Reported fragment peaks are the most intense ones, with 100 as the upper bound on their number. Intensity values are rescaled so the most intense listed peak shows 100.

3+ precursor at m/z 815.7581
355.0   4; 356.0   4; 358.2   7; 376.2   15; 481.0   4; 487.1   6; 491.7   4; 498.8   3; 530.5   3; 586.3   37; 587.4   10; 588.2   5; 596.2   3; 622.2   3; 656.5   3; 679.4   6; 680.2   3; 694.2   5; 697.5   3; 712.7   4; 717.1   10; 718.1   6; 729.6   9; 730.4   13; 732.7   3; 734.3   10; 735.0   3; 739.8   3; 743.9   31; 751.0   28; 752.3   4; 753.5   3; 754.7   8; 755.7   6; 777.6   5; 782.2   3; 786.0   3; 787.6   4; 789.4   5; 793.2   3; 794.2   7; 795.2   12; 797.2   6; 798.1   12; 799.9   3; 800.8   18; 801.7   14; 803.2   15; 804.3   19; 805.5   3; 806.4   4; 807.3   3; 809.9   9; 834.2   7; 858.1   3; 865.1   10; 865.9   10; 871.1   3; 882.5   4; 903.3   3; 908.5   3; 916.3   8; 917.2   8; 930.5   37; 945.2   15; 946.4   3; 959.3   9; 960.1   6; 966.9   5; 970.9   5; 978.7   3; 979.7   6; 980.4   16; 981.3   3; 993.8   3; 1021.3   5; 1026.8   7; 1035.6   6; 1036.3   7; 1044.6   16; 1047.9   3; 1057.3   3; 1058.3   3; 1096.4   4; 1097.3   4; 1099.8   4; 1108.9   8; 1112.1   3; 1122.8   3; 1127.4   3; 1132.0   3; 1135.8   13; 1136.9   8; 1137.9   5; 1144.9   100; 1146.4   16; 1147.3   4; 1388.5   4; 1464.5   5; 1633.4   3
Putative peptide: unknown

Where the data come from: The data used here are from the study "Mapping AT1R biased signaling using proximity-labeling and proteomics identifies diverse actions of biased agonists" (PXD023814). Source organism: Homo sapiens. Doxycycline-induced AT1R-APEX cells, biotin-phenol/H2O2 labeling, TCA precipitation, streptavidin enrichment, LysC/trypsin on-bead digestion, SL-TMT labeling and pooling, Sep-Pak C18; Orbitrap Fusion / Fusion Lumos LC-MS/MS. Conditions of this sample: material: cells (streptavidin-enriched proximity-labeled proteins); genotype: doxycycline-inducible AT1R-APEX overexpression; extract: biotin-streptavidin enrichment; method: TMT multiplexed labeling, Orbitrap. Digestion enzyme: trypsin. Precursors were fragmented using CID. Low-resolution MS/MS; allow 0.5 m/z on fragment masses.